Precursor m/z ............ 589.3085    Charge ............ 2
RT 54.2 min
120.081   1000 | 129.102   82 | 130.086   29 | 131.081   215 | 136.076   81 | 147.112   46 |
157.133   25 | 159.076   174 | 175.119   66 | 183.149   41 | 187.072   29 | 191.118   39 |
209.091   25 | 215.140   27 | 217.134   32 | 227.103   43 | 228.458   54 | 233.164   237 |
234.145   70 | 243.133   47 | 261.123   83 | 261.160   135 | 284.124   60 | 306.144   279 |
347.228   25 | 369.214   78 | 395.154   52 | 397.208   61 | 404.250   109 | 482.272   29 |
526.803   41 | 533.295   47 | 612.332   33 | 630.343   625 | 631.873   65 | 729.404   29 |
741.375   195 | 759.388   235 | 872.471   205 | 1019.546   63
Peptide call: SAFLEPEGLSK [99%]
Formula: C53H84N12O18 | Mass error: -0.2 ppm | Intensity explained: 85% | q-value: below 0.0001 | Organism: Homo sapiens | Neutral mass: 1176.602 Da
Annotated peaks: 147.112 is y(1); 234.145 is y(2); 347.228 is y(3); 404.250 is y(4); 533.295 is y(5); 630.343 is y(6); 759.388 is y(7); 872.471 is y(8); 1019.546 is y(9); 159.076 is b(2); 306.144 is b(3); 129.102 is y(1)-H2O; 130.086 is y(1)-NH3; 612.332 is y(6)-H2O; 741.375 is y(7)-H2O; 131.081 is a(2); 187.072 is internal EG; 209.091 is internal EP-H2O; 215.140 is internal LE-CO; 227.103 is internal EP; 233.164 is internal FL-CO; 243.133 is internal LE; 261.160 is internal FL; 284.124 is internal PEG; 397.208 is internal PEGL; 120.081 is imm F

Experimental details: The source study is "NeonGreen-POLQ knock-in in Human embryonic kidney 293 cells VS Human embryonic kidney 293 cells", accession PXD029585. The material is from Homo sapiens. The sample: strain: HEK-293T; material: nuclear extract; extract: mNeonGreen-Trap immunoprecipitation. Digestion: trypsin. The mass spectrometer used was Orbitrap Exploris 480, with HCD as the fragmentation method.